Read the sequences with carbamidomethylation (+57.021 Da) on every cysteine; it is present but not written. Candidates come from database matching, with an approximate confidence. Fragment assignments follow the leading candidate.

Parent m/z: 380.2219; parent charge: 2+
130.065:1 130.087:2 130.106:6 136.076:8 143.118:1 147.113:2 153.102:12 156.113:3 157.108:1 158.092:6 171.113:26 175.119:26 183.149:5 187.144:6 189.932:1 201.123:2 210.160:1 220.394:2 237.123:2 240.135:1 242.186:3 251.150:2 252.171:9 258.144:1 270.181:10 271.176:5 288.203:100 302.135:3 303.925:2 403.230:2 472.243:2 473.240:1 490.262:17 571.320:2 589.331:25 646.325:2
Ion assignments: 175.119 y1 +R, 288.203 y2 +L, 490.262 y4 +DS, 589.331 y5 +V, 171.113 b2 +GL, 270.181 b3 +V, 472.243 b5 +DS, 157.108 y1-18, 158.092 y1-17, 271.176 y2-17, 473.240 y4-17, 237.123 y4-17^2+, 571.320 y5-18, 153.102 b2-18, 252.171 b3-18, 143.118 a2, 242.186 a3, 201.123 int. SL, 302.135 int. VDS
ID: GLVDSLR (0.45) / GLVSDLR (0.45)
These differ by one swap of neighbours.
Observed mass: 758.429 Da

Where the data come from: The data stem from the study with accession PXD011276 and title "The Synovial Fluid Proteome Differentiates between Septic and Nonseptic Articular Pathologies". Biological source: Equus caballus. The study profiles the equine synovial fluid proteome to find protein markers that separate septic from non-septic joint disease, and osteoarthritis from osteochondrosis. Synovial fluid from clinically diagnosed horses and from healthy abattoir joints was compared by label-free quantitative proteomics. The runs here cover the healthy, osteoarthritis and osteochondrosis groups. Synovial fluid treated with hyaluronidase, low-abundance proteins enriched with ProteoMiner beads, on-bead trypsin digestion with RapiGest; nano-LC C18 2 h gradient, Q Exactive HF positive DDA top12 HCD; Progenesis QI label-free quantification. The sample: material: synovial fluid; health: osteochondrosis; extract: ProteoMiner low-abundance protein enrichment, on-bead tryptic digest. Protease for the digest: trypsin.